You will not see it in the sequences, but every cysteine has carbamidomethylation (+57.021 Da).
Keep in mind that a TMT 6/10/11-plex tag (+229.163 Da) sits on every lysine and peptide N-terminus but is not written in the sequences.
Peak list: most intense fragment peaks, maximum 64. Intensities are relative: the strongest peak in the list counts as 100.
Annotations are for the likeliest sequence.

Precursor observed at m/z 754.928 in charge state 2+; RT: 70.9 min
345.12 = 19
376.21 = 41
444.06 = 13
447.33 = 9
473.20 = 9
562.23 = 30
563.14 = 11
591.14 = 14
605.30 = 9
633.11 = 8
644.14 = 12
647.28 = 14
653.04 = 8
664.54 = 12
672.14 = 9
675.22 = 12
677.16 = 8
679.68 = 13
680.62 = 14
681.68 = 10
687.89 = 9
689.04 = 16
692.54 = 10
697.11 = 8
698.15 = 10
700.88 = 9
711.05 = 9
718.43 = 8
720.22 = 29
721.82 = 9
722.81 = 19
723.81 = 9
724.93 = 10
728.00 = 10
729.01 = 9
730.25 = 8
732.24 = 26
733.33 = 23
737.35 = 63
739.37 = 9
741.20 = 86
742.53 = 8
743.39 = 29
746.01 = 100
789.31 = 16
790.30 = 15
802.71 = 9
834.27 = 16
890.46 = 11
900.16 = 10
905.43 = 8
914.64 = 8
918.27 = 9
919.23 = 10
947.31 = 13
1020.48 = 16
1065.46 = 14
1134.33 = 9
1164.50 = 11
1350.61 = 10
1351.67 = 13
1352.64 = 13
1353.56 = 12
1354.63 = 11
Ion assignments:
- y1, 376.21
- y2, 562.23
- y3, 675.22
- y4, 789.31
- y5, 918.27
- y6, 1065.46
- y7, 1164.50
- b1, 345.12
- b2, 444.06
- b3, 591.14
- b4, 720.22
- b5, 834.27
- b6, 947.31
- precursor-18^2, 746.01
Possible sequences:
1. DVFENLWK | firm
Modified residues: only the fixed ones
Molecular formula: C66[13C]8H111N13[15N]2O18
Matched intensity: 33%
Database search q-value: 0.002
Organism: Homo sapiens

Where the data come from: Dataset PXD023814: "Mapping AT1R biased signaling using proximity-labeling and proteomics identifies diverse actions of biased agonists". The sample material stems from Homo sapiens. Conditions of this sample: material: cells (streptavidin-enriched proximity-labeled proteins); genotype: doxycycline-inducible AT1R-APEX overexpression; extract: biotin-streptavidin enrichment; method: TMT multiplexed labeling, Orbitrap. Enzymatic digestion was performed using trypsin. Fragmentation was carried out by CID. Expect fragment mass errors of up to 0.5 m/z.